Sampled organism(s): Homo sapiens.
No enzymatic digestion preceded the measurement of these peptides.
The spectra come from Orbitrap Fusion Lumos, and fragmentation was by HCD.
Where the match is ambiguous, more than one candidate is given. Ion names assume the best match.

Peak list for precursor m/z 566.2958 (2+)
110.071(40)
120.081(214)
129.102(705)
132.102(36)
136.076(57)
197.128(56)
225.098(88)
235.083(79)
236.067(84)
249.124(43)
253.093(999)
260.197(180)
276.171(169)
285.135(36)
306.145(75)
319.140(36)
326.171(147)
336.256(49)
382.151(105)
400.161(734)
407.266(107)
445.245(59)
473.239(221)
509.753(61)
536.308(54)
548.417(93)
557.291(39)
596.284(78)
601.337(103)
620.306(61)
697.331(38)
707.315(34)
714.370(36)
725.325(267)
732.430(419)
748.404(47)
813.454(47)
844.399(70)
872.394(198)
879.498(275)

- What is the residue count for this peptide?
  Its length is 9 residues.

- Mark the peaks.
  132.102,y(1) +L
260.197,y(2) +K
407.266,y(3) +F
536.308,y(4) +E
732.430,y(6) +PV
879.498,y(7) +F
253.093,b(2) +DH
400.161,b(3) +F
596.284,b(5) +PV
725.325,b(6) +E
872.394,b(7) +F
235.083,b(2)-H2O
382.151,b(3)-H2O
707.315,b(6)-H2O
225.098,a(2)
697.331,a(6)
844.399,a(7)
557.291,parent-H2O 2+
197.128,int. PV
276.171,int. FK
285.135,int. HF
326.171,int. PVE
473.239,int. FPVE
601.337,int. PVEFK
110.071,immonium H
120.081,immonium F

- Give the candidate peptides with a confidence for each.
  1. DHFPVEFKL | 0.99

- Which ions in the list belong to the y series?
  y1, y2, y3, y4, y6 and y7.

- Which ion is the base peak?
  m/z 253.093 is labelled b(2), which refers to the first 2 residues (DH), charge 1+.

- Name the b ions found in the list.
  b2, b3, b5, b6 and b7.

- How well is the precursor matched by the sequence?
  Calculation gives m/z 566.2953, hence an error of +0.9 ppm.